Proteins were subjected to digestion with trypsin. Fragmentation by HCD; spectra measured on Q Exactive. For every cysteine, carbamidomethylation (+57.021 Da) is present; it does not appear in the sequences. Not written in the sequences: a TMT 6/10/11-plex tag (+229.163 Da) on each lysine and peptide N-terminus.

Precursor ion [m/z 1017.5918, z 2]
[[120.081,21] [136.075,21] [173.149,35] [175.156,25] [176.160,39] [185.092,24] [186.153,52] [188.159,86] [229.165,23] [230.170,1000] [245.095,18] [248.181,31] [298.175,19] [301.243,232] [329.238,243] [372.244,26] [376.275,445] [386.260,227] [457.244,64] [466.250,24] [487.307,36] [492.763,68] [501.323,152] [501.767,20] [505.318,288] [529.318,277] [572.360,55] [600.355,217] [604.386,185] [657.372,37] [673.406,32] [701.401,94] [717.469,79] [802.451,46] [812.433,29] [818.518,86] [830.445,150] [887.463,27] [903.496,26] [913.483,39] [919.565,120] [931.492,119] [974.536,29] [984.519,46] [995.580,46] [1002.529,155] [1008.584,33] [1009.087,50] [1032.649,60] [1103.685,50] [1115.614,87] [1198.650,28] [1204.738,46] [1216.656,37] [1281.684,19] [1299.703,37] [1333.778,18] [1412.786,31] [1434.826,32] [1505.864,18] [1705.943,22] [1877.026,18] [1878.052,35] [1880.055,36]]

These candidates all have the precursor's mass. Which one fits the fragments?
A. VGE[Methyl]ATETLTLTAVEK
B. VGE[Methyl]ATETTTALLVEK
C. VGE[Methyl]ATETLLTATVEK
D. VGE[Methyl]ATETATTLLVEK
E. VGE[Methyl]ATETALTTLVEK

Result: E, VGE[Methyl]ATETALTTLVEK.

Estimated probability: 90%
Peak assignments: 230.170 is intact tag, 301.243 is a1, 329.238 is b1, 376.275 is y1, 386.260 is b2, 487.307 is y2-H2O, 501.323 is a3, 505.318 is y2, 529.318 is b3, 572.360 is a4, 600.355 is b4, 604.386 is y3, 673.406 is a5, 701.401 is b5, 717.469 is y4, 802.451 is a6, 812.433 is b6-H2O, 818.518 is y5, 830.445 is b6, 903.496 is a7, 913.483 is b7-H2O, 919.565 is y6, 931.492 is b7, 974.536 is a8, 984.519 is b8-H2O, 1002.529 is b8, 1008.584 is parent-H2O^2, 1009.087 is parent-H2O^2+i, 1032.649 is y7, 1103.685 is y8, 1115.614 is b9, 1198.650 is b10-H2O, 1204.738 is y9, 1216.656 is b10, 1299.703 is b11-H2O, 1333.778 is y10, 1412.786 is b12-H2O, 1434.826 is y11, 1505.864 is y12, 1705.943 is y14